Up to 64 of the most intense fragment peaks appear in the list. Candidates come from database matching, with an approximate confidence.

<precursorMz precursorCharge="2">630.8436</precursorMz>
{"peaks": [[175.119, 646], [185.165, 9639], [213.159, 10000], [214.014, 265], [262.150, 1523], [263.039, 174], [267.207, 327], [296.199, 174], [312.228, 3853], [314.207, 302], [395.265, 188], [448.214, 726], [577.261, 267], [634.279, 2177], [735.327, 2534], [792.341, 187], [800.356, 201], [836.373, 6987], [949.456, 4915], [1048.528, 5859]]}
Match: VIVITTGEGESR - firm
Mods: none
Formula: C53H93N15O20
Monoisotopic mass: 1259.6721 Da
Precursor error: +0.4 ppm
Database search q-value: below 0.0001
Measured neutral mass: 1259.673 Da
Interpreted peaks:
y1	175.119
y2	262.150
y4	448.214
y5	577.261
y6	634.279
y7	735.327
y8	836.373
y9	949.456
y10	1048.528
b2	213.159
b3	312.228
a2	185.165
int. VIT-H2O	296.199
int. VIT	314.207

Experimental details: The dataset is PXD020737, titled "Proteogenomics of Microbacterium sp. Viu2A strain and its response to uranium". The sample was prepared from Microbacterium sp. Sample details: strain: Viu2A. Protein digestion was performed with trypsin. Instrument for these spectra: Q Exactive HF.